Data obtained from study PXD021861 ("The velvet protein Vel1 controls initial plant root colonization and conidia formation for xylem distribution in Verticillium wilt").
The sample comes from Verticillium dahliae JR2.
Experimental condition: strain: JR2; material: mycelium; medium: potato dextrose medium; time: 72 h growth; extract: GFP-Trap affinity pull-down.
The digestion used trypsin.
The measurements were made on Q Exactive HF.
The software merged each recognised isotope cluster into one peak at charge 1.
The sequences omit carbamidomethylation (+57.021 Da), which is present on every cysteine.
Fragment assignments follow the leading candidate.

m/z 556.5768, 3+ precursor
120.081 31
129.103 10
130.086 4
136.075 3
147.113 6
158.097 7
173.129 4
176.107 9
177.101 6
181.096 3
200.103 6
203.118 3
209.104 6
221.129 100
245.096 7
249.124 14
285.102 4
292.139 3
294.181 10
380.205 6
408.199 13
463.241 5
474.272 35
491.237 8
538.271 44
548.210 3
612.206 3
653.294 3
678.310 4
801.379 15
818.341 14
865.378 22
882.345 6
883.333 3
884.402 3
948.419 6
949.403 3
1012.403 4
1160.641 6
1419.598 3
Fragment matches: y1 at 147.113, y2 at 294.181, y4 at 538.271, y5 at 653.294, y7 at 865.378, y8 at 1012.403, y12 at 1419.598, b2 at 249.124, y1-18 at 129.103, y1-17 at 130.086, y4-64 at 474.272, y7-64 at 801.379, y8-64 at 948.419, a2 at 221.129, internal AQ at 200.103, internal AH at 209.104, internal M(+15.99)P at 245.096, internal HM(+15.99) at 285.102, internal AQAH at 408.199, Imm-F at 120.081
Rank 1: TFAQAHM(+15.99)PDDPM(+15.99)FK
How sure: 0.99
Mods: oxidation on M7 and oxidation on M12 | Molecular formula: C73H106N18O23S2 | Calculated mass: 1666.7120 Da | Share of listed intensity explained: 77% | Bonds covered: 7 of 13 | Protein match: Citrate synthase (BJF96_g5019, A0A2J8E507) | Taxon: Verticillium dahliae | Measured neutral mass: 1666.709 Da | Residues the ladder does not order: T1-F2, A3-H6, P8-D9, P11-M12